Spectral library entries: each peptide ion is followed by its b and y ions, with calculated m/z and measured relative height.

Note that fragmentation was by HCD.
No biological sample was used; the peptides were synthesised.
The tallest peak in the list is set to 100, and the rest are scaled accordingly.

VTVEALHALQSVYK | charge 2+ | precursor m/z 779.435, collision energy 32
147.113[54] = y1
201.123[67] = b2
300.192[5] = b3
310.176[90] = y2
409.245[7] = y3
429.234[17] = b4
473.261[27] = y8²⁺
496.277[46] = y4
500.271[23] = b5
529.803[8] = y9²⁺
531.801[6] = b10²⁺
565.322[15] = y10²⁺
575.317[6] = b11²⁺
613.356[9] = b6
624.335[17] = y5
629.843[23] = y11²⁺
679.377[30] = y12²⁺
706.383[5] = b13²⁺
729.901[26] = y13²⁺
737.419[35] = y6
750.414[30] = b7
808.456[78] = y7
821.452[33] = b8
934.536[22] = b9
945.515[100] = y8
1058.599[47] = y9
1062.594[19] = b10
1129.636[35] = y10
1149.626[16] = b11
1248.695[8] = b12
1258.679[30] = y11
1357.747[17] = y12
1411.758[4] = b13

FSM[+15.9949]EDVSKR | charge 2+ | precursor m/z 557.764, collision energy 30
175.119[20] = y1
235.108[21] = b2
303.214[4] = y2
367.196[1] = y6²⁺
382.143[8] = b3
390.246[23] = y3
440.713[62] = y7²⁺
484.229[100] = y8²⁺
489.314[31] = y4
511.186[2] = b4
604.341[42] = y5
626.213[6] = b5
725.281[1] = b6
733.384[66] = y6
880.419[32] = y7
967.451[23] = y8

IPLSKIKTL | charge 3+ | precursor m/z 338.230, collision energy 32
132.102[40] = y1
211.144[89] = b2
233.150[65] = y2
270.181[16] = b5²⁺
361.245[100] = y3
450.300[32] = y8²⁺
474.329[33] = y4
539.355[23] = b5
602.424[25] = y5
689.456[94] = y6
802.540[40] = y7

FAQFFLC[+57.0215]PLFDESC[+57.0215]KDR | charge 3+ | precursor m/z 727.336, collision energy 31
175.119[17] = y1
219.113[35] = b2
290.146[6] = y2
347.171[51] = b3
397.677[2] = y6²⁺
418.241[2] = y3
494.240[11] = b4
528.724[10] = y8²⁺
578.271[4] = y4
585.266[6] = y9²⁺
633.793[100] = y10²⁺
641.308[5] = b5
665.304[18] = y5
713.808[96] = y11²⁺
754.392[5] = b6
770.350[31] = y12²⁺
794.346[22] = y6
843.884[32] = y13²⁺
909.373[35] = y7
917.419[34] = y14²⁺
981.448[6] = y15²⁺
1016.966[5] = y16²⁺
1056.442[39] = y8
1169.526[8] = y9
1266.578[90] = y10
1426.609[13] = y11

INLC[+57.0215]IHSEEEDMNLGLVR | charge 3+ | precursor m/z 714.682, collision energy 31
175.119[88] = y1
228.134[71] = b2
274.187[4] = y2
341.218[14] = b3
387.271[8] = y3
444.293[90] = y4
484.237[6] = b8²⁺
557.377[37] = y5
614.333[12] = b5
670.793[10] = b11²⁺
671.420[53] = y6
764.857[39] = y13²⁺
802.460[37] = y7
821.399[16] = y14²⁺
838.424[4] = b7
901.414[24] = y15²⁺
917.487[24] = y8
957.956[37] = y16²⁺
1014.977[100] = y17²⁺
1046.530[16] = y9
1096.509[6] = b9
1175.573[12] = y10
1225.552[6] = b10
1304.615[16] = y11
1340.579[14] = b11
1391.647[27] = y12
1528.706[14] = y13

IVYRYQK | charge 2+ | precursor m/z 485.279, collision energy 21
147.113[21] = y1
213.160[45] = b2
275.171[3] = y2
379.203[13] = y5²⁺
412.227[6] = b6²⁺
428.737[20] = y6²⁺
438.235[2] = y3
532.324[5] = b4
594.336[5] = y4
695.388[5] = b5
757.399[100] = y5
823.446[31] = b6
856.468[17] = y6

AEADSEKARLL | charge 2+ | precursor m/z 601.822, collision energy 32
201.087[82] = b2
245.186[7] = y2
272.124[14] = b3
387.151[14] = b4
401.287[11] = y3
408.751[25] = y7²⁺
466.264[21] = y8²⁺
472.324[29] = y4
479.733[20] = b9²⁺
501.783[100] = y9²⁺
536.275[9] = b10²⁺
566.304[32] = y10²⁺
600.419[34] = y5
729.462[14] = y6
816.494[55] = y7
931.521[50] = y8
1002.558[79] = y9

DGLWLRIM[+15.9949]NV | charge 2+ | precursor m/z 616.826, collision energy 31
173.056[12] = b2
232.129[25] = y2
286.140[43] = b3
379.165[12] = y3
472.219[15] = b4
474.260[8] = y7²⁺
492.249[8] = y4
648.350[51] = y5
741.404[23] = b6
761.434[90] = y6
854.488[16] = b7
947.513[100] = y7
1001.524[33] = b8

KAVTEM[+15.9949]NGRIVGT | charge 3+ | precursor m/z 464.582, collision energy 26
120.066[69] = y1
177.087[33] = y2
200.139[5] = b2
276.155[2] = y3
299.208[13] = b3
338.670[4] = b6²⁺
358.706[2] = y7²⁺
395.692[1] = b7²⁺
400.255[4] = b4
424.203[2] = b8²⁺
432.224[5] = y8²⁺
502.253[35] = b9²⁺
529.298[25] = b5
558.795[54] = b10²⁺
602.362[17] = y6
608.329[100] = b11²⁺
636.840[94] = b12²⁺
676.333[6] = b6
716.405[24] = y7
790.376[1] = b7
863.440[2] = y8

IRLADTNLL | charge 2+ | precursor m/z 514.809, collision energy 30
132.102[13] = y1
245.186[9] = y2
270.192[3] = b2
335.698[4] = b6²⁺
392.719[7] = b7²⁺
449.261[5] = b8²⁺
454.314[6] = b4
569.341[15] = b5
670.388[10] = b6
784.431[100] = b7
897.515[17] = b8